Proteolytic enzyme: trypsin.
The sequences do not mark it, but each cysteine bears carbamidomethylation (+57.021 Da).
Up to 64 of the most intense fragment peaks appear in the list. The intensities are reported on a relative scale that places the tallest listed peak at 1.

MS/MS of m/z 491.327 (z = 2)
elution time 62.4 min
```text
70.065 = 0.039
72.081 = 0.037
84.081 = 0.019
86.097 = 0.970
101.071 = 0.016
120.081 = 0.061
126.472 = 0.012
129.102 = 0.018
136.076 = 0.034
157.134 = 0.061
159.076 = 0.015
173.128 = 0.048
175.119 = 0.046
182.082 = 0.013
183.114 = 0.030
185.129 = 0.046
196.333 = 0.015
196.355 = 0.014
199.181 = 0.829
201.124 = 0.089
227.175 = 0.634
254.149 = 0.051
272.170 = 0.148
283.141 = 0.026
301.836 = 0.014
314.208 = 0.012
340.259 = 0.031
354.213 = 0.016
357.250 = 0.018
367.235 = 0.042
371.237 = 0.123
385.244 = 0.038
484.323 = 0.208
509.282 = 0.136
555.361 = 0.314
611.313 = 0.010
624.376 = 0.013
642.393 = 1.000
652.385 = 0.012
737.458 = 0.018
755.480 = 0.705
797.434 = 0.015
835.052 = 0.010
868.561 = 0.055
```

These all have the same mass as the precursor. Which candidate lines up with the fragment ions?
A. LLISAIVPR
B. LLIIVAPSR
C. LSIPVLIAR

A, LLISAIVPR.

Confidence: near certain, 99%
Matched peaks:
175.119: y1
272.170: y2
371.237: y3
484.323: y4
555.361: y5
642.393: y6
755.480: y7
868.561: y8
227.175: b2
340.259: b3
354.213: y3-NH3
624.376: y6-H2O
199.181: a2
157.134: int(AI-CO)
159.076: int(SA)
173.128: int(IS-CO)
183.114: int(IS-H2O)
185.129: int(AI)
201.124: int(IS)
314.208: int(LIS)
385.244: int(LISA)
70.065: immonium P
72.081: immonium V
86.097: immonium L/I